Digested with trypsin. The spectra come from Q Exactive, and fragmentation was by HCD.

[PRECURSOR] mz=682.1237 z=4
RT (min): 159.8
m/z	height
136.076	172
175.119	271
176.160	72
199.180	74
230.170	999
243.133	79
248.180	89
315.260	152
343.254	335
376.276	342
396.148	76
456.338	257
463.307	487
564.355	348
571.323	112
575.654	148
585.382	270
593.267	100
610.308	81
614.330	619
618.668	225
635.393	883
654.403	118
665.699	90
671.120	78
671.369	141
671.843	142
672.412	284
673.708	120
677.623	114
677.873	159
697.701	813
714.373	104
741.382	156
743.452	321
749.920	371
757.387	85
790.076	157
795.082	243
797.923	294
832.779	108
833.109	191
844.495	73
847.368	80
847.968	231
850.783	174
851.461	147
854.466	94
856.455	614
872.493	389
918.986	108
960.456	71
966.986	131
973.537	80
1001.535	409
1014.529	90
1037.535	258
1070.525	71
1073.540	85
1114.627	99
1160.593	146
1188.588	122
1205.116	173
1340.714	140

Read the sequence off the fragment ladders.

From precursor m/z 682.1237 and charge 4+, the neutral mass comes to 2724.466 Da.

y ladder, starting at 19.018 for water plus a proton, read from the C-terminus:
y1 376.276: +357.258 = K(+229.16)
y2 463.307: +87.031 = S
y3 564.355: +101.048 = T
y4 635.393: +71.038 = A
y6 851.461: +216.068 = possibly D + T, or E + S (order not shown)
y7 1014.529: +163.068 = Y
Remainder from the last y ion to MH+: 1710.94 = a stretch that the mass alone does not identify

b series, read from the N-terminus, beginning at a proton (1.007):
b1 343.254: +342.247 = L/I with the terminal +229.16
b2 456.338: +113.084 = L/I
b3 585.382: +129.044 = E
b4 672.412: +87.030 = S
b5 743.452: +71.040 = A
b6 872.493: +129.041 = E
b7 1001.535: +129.042 = E
b8 1114.627: +113.092 = L/I

b 1114.627 plus y 1014.529 differs from the neutral mass plus two protons by 597.32 = a stretch that the mass alone does not identify

Reading, N- to C-terminus: [TMT6plex]-LLESAEEL[gap 597.32]Y[gap 216.068]ATSK[TMT6plex] (unresolved stretches are given as masses). L stands for leucine or isoleucine, which have the same mass.

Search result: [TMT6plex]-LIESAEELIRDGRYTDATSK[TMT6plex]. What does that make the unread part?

597.32 Da is IRDGR, whose residues add up to 597.335.
216.068 Da is TD, whose residues add up to 216.075.
Peptide mass: 2724.470 Da (calculated).

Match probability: 99%
Ions assigned: 136.076: immonium Y | 230.170: whole tag | 243.133: int. IE | 315.260: a1+ | 343.254: b1+ | 376.276: y1+ | 456.338: b2+ | 463.307: y2+ | 564.355: y3+ | 571.323: b13+++ | 575.654: y13+++ | 585.382: b3+ | 614.330: y9++ | 618.668: y14+++ | 635.393: y4+ | 654.403: b4-H2O+ | 671.843: y10++ | 672.412: b4+ | 677.623: prec-H2O++++ | 677.873: prec-NH3++++ | 697.701: b16+++ | 714.373: y17+++ | 741.382: y11-NH3++ | 743.452: b5+ | 749.920: b11++ | 757.387: y18+++ | 795.082: y19+++ | 797.923: y12-NH3++ | 844.495: a6+ | 847.968: b13-NH3++ | 851.461: y6+ | 872.493: b6+ | 918.986: y14-NH3++ | 973.537: a7+ | 1001.535: b7+ | 1014.529: y7+ | 1037.535: b16-NH3++ | 1114.627: b8+